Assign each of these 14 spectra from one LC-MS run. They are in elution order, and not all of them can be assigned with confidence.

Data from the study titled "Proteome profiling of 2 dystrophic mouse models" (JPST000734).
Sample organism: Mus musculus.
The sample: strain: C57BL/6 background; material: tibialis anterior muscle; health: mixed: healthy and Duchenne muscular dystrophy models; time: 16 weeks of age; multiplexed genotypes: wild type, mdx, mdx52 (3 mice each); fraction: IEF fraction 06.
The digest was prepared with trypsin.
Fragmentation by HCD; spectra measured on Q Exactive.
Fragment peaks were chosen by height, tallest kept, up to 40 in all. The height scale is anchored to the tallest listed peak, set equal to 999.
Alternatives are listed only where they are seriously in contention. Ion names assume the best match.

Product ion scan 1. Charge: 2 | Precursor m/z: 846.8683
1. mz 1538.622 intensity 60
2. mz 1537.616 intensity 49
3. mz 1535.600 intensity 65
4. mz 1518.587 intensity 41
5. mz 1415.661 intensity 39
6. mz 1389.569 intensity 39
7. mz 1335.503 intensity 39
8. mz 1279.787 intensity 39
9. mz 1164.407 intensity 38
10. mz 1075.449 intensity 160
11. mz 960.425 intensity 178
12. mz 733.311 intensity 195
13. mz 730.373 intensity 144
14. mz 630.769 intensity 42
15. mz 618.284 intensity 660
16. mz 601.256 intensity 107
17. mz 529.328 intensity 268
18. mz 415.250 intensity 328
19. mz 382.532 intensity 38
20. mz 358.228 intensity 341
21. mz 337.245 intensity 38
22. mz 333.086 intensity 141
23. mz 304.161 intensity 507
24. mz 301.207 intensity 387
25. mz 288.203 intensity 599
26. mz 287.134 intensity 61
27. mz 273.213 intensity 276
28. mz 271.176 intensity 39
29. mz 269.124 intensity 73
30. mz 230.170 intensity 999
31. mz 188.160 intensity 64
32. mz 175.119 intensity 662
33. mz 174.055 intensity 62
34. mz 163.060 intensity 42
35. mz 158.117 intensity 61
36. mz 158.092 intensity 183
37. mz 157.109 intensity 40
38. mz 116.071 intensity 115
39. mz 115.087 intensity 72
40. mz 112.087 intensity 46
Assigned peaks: 175.119 [y1] | 304.161 [y2] | 618.284 [y5] | 733.311 [y6] | 1335.503 [y11] | 301.207 [b1] | 358.228 [b2] | 415.250 [b3] | 730.373 [b5] | 960.425 [b7] | 1075.449 [b8] | 1389.569 [b11] | 157.109 [y1-H2O] | 158.092 [y1-NH3] | 287.134 [y2-NH3] | 601.256 [y5-NH3] | 1164.407 [y9-NH3] | 273.213 [a1] | 112.087 [immonium R-NH3] | 230.170 [intact tag]
Call: (+229.16)-AGGPW(+31.99)DDDNAEER - high, 90%
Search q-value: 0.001

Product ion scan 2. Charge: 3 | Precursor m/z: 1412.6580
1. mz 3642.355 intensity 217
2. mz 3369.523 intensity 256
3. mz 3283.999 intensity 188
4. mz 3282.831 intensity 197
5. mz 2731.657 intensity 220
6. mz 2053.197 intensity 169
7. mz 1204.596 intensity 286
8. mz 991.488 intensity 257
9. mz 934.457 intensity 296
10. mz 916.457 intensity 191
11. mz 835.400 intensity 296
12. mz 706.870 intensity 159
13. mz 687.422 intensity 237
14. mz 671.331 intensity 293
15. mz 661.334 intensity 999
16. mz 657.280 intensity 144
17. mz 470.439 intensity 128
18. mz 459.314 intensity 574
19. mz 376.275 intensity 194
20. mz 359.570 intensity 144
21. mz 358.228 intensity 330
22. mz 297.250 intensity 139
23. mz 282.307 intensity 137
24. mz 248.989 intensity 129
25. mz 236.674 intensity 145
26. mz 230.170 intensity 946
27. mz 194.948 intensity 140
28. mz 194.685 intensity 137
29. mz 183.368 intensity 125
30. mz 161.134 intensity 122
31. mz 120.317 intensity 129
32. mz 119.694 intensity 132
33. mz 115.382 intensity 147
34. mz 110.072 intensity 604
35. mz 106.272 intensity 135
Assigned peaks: 376.275 [y1] | 358.228 [b1] | 661.334 [b4] | 835.400 [b6] | 991.488 [b8] | 1204.596 [b10] | 671.331 [b11²⁺] | 459.314 [y2-CH4SO] | 687.422 [y4-CH4SO] | 916.457 [b7-H2O] | 110.072 [immonium H] | 230.170 [intact tag]
Call: (+229.16)-QTSDSSVGVNHVSSTTSLGEDYEDDDLVNSDEVM(+15.99)K(+229.16) selected as M+2 - low, 60%

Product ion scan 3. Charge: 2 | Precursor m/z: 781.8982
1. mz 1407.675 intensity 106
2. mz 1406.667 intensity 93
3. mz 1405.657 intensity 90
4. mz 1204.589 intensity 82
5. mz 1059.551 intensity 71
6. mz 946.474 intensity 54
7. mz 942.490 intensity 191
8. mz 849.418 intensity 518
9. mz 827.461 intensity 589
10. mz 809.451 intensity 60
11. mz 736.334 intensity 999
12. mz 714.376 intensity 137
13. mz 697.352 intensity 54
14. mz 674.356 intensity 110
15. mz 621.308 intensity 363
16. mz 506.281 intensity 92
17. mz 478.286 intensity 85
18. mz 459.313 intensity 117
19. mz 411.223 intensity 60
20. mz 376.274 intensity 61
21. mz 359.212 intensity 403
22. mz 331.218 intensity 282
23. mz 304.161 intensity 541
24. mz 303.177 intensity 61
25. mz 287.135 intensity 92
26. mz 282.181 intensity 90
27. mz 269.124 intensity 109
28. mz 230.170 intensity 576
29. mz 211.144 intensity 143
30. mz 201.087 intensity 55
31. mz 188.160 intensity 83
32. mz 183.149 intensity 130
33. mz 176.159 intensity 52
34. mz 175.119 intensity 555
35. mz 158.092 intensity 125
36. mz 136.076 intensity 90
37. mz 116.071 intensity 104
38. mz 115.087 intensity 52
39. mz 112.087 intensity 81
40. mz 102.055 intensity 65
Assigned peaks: 175.119 [y1] | 304.161 [y2] | 714.376 [y6] | 827.461 [y7] | 942.490 [y8] | 1204.589 [y10] | 359.212 [b1] | 506.281 [b2] | 621.308 [b3] | 736.334 [b4] | 849.418 [b5] | 946.474 [b6] | 1059.551 [b7] | 158.092 [y1-NH3] | 287.135 [y2-NH3] | 697.352 [y6-NH3] | 809.451 [y7-H2O] | 331.218 [a1] | 478.286 [a2] | 183.149 [internal LP-CO] | 201.087 [internal AE] | 211.144 [internal LP] | 282.181 [internal PLA] | 411.223 [internal PLAE] | 102.055 [immonium E] | 112.087 [immonium R-NH3] | 230.170 [intact tag]
Call: (+229.16)-EFDDLPLAEQ(+0.98)R - very high, 99%
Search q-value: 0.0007

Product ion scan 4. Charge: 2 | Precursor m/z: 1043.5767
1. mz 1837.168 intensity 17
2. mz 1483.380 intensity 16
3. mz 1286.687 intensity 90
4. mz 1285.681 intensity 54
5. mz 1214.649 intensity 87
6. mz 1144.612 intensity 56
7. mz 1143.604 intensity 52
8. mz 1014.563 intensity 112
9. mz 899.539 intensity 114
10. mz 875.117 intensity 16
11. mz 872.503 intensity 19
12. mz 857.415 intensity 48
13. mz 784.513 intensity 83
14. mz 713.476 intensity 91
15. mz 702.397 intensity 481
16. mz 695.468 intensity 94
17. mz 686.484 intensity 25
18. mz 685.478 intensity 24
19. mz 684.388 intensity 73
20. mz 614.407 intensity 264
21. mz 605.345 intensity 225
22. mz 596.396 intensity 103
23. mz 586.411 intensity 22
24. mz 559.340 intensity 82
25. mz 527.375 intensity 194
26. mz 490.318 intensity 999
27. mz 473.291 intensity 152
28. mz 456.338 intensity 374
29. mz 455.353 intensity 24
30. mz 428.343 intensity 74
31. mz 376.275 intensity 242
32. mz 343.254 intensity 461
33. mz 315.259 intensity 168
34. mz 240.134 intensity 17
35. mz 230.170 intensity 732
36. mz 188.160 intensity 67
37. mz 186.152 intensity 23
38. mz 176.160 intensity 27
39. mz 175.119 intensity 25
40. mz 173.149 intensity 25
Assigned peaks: 376.275 [y1] | 490.318 [y2] | 605.345 [y3] | 702.397 [y4] | 872.503 [y6] | 343.254 [b1] | 456.338 [b2] | 527.375 [b3] | 614.407 [b4] | 713.476 [b5] | 784.513 [b6] | 899.539 [b7] | 1014.563 [b8] | 1143.604 [b9] | 1214.649 [b10] | 1285.681 [b11] | 473.291 [y2-NH3] | 684.388 [y4-H2O] | 596.396 [b4-H2O] | 695.468 [b5-H2O] | 315.259 [a1] | 428.343 [a2] | 586.411 [a4] | 685.478 [a5] | 230.170 [intact tag] | 1144.612 [b9 13C]
Call: (+229.16)-LIASVADDEAAVPN(+0.98)NK(+229.16) - very high, 99%
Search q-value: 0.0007

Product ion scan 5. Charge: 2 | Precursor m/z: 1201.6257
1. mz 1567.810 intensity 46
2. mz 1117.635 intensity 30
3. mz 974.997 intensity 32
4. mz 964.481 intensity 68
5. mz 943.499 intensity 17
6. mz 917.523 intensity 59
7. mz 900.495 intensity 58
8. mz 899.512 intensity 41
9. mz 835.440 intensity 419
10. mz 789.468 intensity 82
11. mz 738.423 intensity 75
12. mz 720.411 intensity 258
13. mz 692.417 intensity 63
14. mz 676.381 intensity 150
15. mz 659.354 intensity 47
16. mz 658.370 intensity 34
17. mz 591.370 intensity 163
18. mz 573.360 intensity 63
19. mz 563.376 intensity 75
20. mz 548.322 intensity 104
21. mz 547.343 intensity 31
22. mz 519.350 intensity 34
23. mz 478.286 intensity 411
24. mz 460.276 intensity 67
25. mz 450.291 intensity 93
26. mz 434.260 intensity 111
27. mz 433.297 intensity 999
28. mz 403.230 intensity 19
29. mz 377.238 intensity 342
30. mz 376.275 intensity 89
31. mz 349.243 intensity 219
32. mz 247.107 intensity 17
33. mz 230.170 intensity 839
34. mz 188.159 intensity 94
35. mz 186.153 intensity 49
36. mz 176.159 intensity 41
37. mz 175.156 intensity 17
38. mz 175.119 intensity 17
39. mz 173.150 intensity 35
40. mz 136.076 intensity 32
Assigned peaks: 376.275 [y1] | 433.297 [y2] | 548.322 [y3] | 676.381 [y4] | 789.468 [y5] | 917.523 [y6] | 1117.635 [y8] | 1567.810 [y12] | 377.238 [b1] | 478.286 [b2] | 591.370 [b3] | 720.411 [b4] | 835.440 [b5] | 964.481 [b6] | 658.370 [y4-H2O] | 659.354 [y4-NH3] | 899.512 [y6-H2O] | 900.495 [y6-NH3] | 460.276 [b2-H2O] | 573.360 [b3-H2O] | 349.243 [a1] | 450.291 [a2] | 563.376 [a3] | 692.417 [a4] | 136.076 [immonium Y] | 230.170 [intact tag]
Call: (+229.16)-FTIEN(+0.98)EGTYTVQIQDGK(+229.16) - very high, 99%
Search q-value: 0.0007

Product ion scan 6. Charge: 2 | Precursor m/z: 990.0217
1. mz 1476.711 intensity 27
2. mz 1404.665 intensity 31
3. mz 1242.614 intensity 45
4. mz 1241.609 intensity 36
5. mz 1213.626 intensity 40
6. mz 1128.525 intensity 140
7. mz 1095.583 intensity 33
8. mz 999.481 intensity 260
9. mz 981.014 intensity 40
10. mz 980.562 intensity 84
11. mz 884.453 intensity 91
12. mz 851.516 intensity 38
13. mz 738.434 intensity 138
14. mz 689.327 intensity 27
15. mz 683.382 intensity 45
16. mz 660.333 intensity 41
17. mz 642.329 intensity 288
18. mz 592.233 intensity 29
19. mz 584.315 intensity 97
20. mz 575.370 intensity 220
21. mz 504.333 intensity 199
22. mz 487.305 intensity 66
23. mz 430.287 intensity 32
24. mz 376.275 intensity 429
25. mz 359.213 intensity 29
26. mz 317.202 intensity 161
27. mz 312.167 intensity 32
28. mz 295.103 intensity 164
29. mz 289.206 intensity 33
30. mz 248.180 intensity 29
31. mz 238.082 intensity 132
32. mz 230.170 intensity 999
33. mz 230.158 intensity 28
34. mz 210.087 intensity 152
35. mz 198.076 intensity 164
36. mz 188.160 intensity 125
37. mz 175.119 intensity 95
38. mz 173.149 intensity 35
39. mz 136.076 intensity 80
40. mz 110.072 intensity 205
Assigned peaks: 376.275 [y1] | 504.333 [y2] | 575.370 [y3] | 738.434 [y4] | 851.516 [y5] | 980.562 [y6] | 1095.583 [y7] | 317.202 [b1] | 430.287 [b2] | 642.329 [b4] | 884.453 [b6] | 999.481 [b7] | 1128.525 [b8] | 1241.609 [b9] | 1404.665 [b10] | 487.305 [y2-NH3] | 289.206 [a1] | 981.014 [precursor-H2O²⁺] | 136.076 [immonium Y] | 230.170 [intact tag] | 1242.614 [b9 13C]
Call: (+229.16)-SIDD(-18.01)LEDELYAQK(+229.16) - low, 45%; else (+229.16)-SID(-18.01)DLEDELYAQK(+229.16) - low, 45%
These differ only in where the modification sits.

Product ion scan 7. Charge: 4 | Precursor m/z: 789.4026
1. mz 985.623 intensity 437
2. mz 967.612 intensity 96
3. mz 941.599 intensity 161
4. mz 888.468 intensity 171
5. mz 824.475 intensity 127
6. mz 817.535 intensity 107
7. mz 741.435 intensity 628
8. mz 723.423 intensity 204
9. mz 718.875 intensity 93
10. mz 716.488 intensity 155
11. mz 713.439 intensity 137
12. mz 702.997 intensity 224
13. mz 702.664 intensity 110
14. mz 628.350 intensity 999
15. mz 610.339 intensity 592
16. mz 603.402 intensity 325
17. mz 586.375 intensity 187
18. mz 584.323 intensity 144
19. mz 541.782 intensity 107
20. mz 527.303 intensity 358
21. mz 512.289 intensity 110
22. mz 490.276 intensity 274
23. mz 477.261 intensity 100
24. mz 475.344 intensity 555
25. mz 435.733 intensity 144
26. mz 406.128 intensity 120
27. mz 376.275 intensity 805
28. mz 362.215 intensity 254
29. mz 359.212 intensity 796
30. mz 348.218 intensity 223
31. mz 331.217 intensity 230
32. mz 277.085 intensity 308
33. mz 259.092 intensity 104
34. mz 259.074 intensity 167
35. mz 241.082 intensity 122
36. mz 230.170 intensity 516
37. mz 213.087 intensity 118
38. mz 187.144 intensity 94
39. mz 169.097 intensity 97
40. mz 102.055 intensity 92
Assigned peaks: 376.275 [y1] | 475.344 [y2] | 603.402 [y3] | 716.488 [y4] | 817.535 [y5] | 985.623 [y7] | 359.212 [b1] | 527.303 [b3] | 628.350 [b4] | 741.435 [b5] | 888.468 [b6] | 586.375 [y3-NH3] | 967.612 [y7-H2O] | 610.339 [b4-H2O] | 723.423 [b5-H2O] | 824.475 [b6-CH4SO] | 331.217 [a1] | 713.439 [a5] | 169.097 [internal PA] | 213.087 [internal DP] | 241.082 [internal EE-H2O] | 259.074 [internal M(+15.99)E-H2O] | 259.092 [internal EE] | 277.085 [internal M(+15.99)E] | 406.128 [internal M(+15.99)EE] | 102.055 [immonium E] | 230.170 [intact tag]
Call: (+229.16)-EPATIM(+15.99)EEAVSIDVTQGDPATLQVK(+229.16) with a calcium ion in place of two protons (+37.947 Da); the site is not settled - low, 40%

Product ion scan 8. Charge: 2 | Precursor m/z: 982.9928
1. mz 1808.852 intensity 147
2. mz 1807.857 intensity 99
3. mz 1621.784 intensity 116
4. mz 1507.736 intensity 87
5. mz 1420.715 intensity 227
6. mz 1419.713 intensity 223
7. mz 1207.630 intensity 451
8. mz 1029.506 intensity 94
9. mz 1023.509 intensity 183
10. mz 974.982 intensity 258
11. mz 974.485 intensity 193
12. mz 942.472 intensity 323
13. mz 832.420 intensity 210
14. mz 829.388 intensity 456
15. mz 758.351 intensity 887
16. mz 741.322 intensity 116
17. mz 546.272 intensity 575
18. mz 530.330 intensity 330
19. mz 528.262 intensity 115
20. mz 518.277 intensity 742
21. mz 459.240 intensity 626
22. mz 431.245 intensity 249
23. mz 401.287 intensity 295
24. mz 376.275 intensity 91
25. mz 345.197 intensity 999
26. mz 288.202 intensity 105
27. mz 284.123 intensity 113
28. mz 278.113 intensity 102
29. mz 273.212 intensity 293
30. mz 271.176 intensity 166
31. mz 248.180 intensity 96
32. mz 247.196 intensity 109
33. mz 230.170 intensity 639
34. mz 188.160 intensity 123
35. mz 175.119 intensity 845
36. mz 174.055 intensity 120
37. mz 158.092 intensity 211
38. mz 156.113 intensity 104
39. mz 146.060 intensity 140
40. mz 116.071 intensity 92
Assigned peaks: 175.119 [y1] | 288.202 [y2] | 401.287 [y3] | 530.330 [y4] | 1023.509 [y8] | 1207.630 [y10] | 1419.713 [y12] | 345.197 [b1] | 459.240 [b2] | 546.272 [b3] | 758.351 [b5] | 829.388 [b6] | 942.472 [b7] | 1029.506 [b8] | 158.092 [y1-NH3] | 271.176 [y2-NH3] | 832.420 [y6-NH3] | 528.262 [b3-H2O] | 741.322 [b5-NH3] | 431.245 [a2] | 518.277 [a3] | 974.485 [precursor-NH3²⁺] | 278.113 [internal SW(+3.99)] | 284.123 [internal PDA] | 230.170 [intact tag] | 974.982 [precursor-NH3²⁺ 13C] | 1420.715 [y12 13C]
Call: (+229.16)-DNSPDALSSW(+3.99)EELLR - high, 85%
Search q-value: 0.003

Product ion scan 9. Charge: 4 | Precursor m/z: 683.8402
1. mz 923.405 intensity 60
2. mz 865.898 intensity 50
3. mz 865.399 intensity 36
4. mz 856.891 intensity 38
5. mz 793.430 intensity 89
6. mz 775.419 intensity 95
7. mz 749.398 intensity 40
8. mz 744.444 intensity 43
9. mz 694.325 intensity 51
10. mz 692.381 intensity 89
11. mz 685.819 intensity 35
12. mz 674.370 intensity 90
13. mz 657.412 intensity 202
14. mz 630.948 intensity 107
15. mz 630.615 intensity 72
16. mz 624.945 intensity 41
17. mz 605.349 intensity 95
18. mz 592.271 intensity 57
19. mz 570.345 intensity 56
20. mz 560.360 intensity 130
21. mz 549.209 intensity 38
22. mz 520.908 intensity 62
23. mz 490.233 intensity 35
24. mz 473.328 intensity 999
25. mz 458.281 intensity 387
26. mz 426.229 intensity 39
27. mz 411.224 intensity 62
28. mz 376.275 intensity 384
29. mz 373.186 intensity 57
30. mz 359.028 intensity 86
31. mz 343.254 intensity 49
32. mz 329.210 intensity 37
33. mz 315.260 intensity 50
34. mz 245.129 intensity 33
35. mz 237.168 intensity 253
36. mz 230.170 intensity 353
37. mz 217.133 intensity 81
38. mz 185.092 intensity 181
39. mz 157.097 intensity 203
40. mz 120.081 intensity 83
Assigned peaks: 376.275 [y1] | 473.328 [y2] | 237.168 [y2²⁺] | 560.360 [y3] | 657.412 [y4] | 329.210 [y4²⁺] | 744.444 [y5] | 343.254 [b1] | 458.281 [b2] | 605.349 [b3] | 692.381 [b4] | 793.430 [b5] | 490.233 [y7-NH3²⁺] | 674.370 [b4-H2O] | 775.419 [b5-H2O] | 315.260 [a1] | 157.097 [internal SP-CO] | 185.092 [internal SP] | 217.133 [internal PF-CO] | 245.129 [internal PF] | 373.186 [internal PFQ] | 120.081 [immonium F] | 230.170 [intact tag]
Call: (+229.16)-IDFSTPFQVEEVDDVSPSPK(+229.16) and a calcium ion in place of two protons (+37.947 Da), position not fixed by the fragments - high, 90%

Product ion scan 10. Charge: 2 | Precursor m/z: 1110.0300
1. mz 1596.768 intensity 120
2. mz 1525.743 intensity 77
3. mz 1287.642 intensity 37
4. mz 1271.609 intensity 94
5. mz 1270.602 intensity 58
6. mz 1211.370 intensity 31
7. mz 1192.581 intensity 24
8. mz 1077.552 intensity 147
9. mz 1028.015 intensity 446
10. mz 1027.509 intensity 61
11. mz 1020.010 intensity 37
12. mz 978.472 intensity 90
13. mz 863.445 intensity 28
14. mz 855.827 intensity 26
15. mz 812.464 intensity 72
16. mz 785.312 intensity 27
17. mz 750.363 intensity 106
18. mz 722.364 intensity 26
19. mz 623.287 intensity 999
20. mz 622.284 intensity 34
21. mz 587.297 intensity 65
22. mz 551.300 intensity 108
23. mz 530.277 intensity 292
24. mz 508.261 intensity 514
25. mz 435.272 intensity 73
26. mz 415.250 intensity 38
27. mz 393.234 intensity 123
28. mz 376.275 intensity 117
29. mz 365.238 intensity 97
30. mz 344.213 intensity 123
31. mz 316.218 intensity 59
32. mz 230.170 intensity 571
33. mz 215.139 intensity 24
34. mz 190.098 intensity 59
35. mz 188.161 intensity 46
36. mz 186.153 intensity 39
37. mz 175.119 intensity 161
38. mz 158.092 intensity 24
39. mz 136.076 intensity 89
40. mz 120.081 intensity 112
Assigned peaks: 175.119 [y1] | 812.464 [y6] | 1287.642 [y9] | 750.363 [y11²⁺] | 1596.768 [y12] | 393.234 [b1] | 508.261 [b2] | 623.287 [b3] | 158.092 [y1-NH3] | 1270.602 [y9-NH3] | 365.238 [a1] | 215.139 [internal LT] | 785.312 [internal PPDW(+31.99)QE] | 120.081 [immonium F] | 136.076 [immonium Y] | 230.170 [intact tag]
Call: (+229.16)-YDDPPDW(+31.99)QEILTYFR - high, 85%
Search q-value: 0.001

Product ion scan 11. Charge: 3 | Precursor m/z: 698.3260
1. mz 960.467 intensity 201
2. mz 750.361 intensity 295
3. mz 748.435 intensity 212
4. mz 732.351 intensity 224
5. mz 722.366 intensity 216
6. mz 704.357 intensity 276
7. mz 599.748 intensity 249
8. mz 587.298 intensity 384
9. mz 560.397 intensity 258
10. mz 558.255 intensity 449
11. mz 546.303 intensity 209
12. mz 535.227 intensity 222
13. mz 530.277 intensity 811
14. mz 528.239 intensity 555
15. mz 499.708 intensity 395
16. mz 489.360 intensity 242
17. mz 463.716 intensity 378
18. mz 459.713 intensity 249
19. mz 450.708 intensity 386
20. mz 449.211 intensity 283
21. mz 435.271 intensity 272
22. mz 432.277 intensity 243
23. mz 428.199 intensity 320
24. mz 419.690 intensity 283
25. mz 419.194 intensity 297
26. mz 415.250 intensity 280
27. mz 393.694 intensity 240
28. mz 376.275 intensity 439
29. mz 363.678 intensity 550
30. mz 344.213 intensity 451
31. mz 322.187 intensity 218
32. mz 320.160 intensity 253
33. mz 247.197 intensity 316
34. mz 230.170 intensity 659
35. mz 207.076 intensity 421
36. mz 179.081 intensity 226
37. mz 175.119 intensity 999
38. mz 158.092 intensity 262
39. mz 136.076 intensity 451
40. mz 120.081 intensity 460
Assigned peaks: 175.119 [y1] | 322.187 [y2] | 435.271 [y3] | 748.435 [y6] | 558.255 [y9²⁺] | 344.213 [b1] | 415.250 [b2] | 530.277 [b3] | 587.298 [b4] | 750.361 [b5] | 158.092 [y1-NH3] | 546.303 [y4-H2O] | 732.351 [b5-H2O] | 960.467 [b7-H2O] | 722.366 [a5] | 120.081 [immonium F] | 136.076 [immonium Y] | 230.170 [intact tag]
Call: (+229.16)-NADGYIDAEELAEIFR with a calcium ion in place of two protons (+37.947 Da) (unlocalised) - high, 90%

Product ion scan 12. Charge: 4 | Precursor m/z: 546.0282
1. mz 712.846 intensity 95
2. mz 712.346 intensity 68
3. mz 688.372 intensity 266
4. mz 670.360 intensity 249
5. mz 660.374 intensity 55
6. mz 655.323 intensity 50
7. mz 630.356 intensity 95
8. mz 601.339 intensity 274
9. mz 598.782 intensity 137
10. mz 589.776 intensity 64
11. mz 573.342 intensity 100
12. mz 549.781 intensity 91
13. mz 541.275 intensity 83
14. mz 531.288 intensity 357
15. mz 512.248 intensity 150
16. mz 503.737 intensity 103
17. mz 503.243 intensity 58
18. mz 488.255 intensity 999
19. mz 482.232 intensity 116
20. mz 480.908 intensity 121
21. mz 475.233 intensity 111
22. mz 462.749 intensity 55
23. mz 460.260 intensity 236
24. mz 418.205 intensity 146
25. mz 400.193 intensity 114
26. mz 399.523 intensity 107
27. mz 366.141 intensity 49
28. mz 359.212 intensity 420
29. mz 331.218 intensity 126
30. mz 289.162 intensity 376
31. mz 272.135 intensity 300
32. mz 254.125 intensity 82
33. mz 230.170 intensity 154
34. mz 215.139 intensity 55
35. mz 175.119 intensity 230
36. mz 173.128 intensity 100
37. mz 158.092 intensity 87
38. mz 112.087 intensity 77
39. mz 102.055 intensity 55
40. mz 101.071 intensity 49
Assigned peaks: 175.119 [y1] | 289.162 [y2] | 418.205 [y3] | 531.288 [y4] | 630.356 [y5] | 359.212 [b1] | 488.255 [b2] | 601.339 [b3] | 688.372 [b4] | 158.092 [y1-NH3] | 272.135 [y2-NH3] | 400.193 [y3-H2O] | 670.360 [b4-H2O] | 331.218 [a1] | 460.260 [a2] | 573.342 [a3] | 660.374 [a4] | 101.071 [immonium Q] | 102.055 [immonium E] | 112.087 [immonium R-NH3] | 230.170 [intact tag]
Call: (+229.16)-EEISLLEDLNQVIENR with a calcium ion in place of two protons (+37.947 Da); the site is not settled - high, 90%

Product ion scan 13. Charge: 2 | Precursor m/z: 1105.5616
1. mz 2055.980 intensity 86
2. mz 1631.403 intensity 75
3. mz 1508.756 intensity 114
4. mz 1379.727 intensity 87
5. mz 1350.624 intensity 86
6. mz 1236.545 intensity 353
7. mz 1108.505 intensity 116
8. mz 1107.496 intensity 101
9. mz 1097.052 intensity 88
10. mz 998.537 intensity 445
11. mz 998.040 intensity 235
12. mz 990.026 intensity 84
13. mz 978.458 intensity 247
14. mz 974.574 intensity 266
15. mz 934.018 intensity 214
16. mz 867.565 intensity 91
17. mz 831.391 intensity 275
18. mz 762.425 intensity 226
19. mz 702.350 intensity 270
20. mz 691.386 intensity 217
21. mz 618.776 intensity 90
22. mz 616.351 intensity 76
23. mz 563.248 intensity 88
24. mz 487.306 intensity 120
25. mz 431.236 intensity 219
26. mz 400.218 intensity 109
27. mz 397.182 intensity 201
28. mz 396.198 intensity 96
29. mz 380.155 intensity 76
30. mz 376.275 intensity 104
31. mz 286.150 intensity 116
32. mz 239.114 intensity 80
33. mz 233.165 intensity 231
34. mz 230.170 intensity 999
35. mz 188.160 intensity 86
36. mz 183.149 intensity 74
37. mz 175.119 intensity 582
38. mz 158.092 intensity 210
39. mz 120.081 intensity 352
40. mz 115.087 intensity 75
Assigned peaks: 175.119 [y1] | 431.236 [y3] | 691.386 [y5] | 762.425 [y6] | 974.574 [y8] | 1379.727 [y11] | 1508.756 [y12] | 702.350 [b3] | 831.391 [b4] | 978.458 [b5] | 1107.496 [b6] | 1236.545 [b7] | 618.776 [b7²⁺] | 158.092 [y1-NH3] | 286.150 [y2-NH3] | 1097.052 [precursor-NH3²⁺] | 120.081 [immonium F] | 230.170 [intact tag] | 1108.505 [b6 13C]
Call: (+229.16)-DEK(+100.02)EFEELVAFIQQR - high, 90%
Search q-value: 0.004

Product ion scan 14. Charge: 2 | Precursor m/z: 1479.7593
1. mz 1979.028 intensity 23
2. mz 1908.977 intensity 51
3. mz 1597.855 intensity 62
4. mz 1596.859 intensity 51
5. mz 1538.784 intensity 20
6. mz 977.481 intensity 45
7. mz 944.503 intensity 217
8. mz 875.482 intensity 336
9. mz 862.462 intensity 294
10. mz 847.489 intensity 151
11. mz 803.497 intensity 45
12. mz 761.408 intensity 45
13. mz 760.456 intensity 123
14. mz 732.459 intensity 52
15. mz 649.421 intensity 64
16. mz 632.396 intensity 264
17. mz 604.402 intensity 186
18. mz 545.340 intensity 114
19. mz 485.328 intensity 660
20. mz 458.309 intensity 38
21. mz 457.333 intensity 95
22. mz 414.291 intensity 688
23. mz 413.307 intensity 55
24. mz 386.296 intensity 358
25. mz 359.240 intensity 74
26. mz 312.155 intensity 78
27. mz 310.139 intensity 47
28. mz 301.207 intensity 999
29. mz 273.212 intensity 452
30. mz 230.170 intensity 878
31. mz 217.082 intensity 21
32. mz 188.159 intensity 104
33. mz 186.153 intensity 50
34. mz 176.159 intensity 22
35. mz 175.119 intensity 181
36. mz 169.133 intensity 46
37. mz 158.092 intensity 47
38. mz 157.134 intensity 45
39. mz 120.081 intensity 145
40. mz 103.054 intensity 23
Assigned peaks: 175.119 [y1] | 359.240 [y3] | 458.309 [y4] | 545.340 [y5] | 761.408 [y7] | 862.462 [y8] | 977.481 [y9] | 1596.859 [y14] | 301.207 [b1] | 414.291 [b2] | 485.328 [b3] | 632.396 [b4] | 760.456 [b5] | 875.482 [b6] | 158.092 [y1-NH3] | 273.212 [a1] | 386.296 [a2] | 457.333 [a3] | 604.402 [a4] | 732.459 [a5] | 847.489 [a6] | 217.082 [internal DT] | 120.081 [immonium F] | 230.170 [intact tag] | 1597.855 [y14 13C]
Call: (+229.16)-AIAFQDC(+57.02)P(+15.99)VDLFFVLDTSESVALR - moderate, 70%